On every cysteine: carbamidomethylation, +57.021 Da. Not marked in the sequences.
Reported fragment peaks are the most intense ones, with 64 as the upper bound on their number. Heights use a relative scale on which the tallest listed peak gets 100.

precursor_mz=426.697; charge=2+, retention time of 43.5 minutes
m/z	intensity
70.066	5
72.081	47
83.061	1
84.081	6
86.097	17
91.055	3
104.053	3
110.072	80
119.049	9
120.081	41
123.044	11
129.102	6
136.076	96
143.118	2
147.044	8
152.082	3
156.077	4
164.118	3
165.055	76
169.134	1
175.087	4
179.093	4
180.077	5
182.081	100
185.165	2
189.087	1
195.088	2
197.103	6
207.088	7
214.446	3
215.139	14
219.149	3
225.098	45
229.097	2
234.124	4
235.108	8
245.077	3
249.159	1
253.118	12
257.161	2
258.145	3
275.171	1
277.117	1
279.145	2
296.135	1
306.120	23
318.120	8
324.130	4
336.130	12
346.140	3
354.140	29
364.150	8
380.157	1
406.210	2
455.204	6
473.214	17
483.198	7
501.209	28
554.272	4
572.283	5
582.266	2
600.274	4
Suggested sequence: HSEFVAY
Estimated probability: 95%
Molecular formula: C40H53N9O12
Calculated monoisotopic mass: 851.3814 Da
Bond coverage: 5 of 6
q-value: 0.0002
Observed mass: 851.379 Da
Cleavage: one end was not made by the enzyme
Stretches of unproven order: H1-S2
Labelled peaks: 182.08 y1, 253.12 y2, 225.10 b2, 354.14 b3, 501.21 b4, 600.27 b5, 235.11 y2-H2O, 207.09 b2-H2O, 336.13 b3-H2O, 483.20 b4-H2O, 582.27 b5-H2O, 197.10 a2, 473.21 a4, 572.28 a5, 277.12 internal EF, 346.14 internal SEF-H2O, 364.15 internal SEF, 72.08 Imm-V, 110.07 Imm-H, 120.08 Imm-F, 136.08 Imm-Y

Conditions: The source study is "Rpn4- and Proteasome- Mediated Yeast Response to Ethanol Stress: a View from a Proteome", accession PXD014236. Sample source (organism): Saccharomyces cerevisiae. Recorded for this sample: medium: YPD. Proteins were digested with trypsin. The instrument in this experiment was Q Exactive HF.